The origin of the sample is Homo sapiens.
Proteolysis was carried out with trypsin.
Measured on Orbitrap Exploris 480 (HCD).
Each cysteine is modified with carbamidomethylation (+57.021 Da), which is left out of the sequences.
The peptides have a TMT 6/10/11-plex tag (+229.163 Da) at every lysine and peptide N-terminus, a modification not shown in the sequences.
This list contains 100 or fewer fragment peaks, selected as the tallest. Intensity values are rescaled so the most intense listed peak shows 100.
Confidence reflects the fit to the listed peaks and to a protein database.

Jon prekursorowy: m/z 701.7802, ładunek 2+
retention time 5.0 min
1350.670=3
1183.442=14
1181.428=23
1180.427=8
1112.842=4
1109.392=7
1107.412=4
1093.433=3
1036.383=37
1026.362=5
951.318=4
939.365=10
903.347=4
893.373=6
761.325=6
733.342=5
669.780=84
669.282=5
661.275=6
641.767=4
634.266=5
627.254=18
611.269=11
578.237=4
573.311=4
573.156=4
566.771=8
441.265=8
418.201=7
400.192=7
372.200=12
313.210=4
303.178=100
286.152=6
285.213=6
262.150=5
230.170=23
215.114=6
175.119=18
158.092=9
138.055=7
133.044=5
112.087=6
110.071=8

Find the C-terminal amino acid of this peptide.
Arginine [R].

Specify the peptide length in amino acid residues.
The peptide has 9 residues.

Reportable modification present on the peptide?
Yes, it is modified: oxidation on M1.

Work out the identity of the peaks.
303.18 y3, 669.78 parent-CH4SO^2+, 1036.38 b6-CH4SO, 230.17 tag ion, 175.12 y1, 158.09 y1-NH3, 441.27 b2-CH4SO, 418.20 y4, 400.19 y4-H2O, 215.11 y2-NH3, 761.33 b4-CH4SO, 286.15 y3-NH3, 112.09 imm(R-NH3), 1026.36 y8, 133.04 imm(C(cam)), 578.24 y5

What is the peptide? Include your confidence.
{"M[Oxidation]QCCCDAGR": "99%"}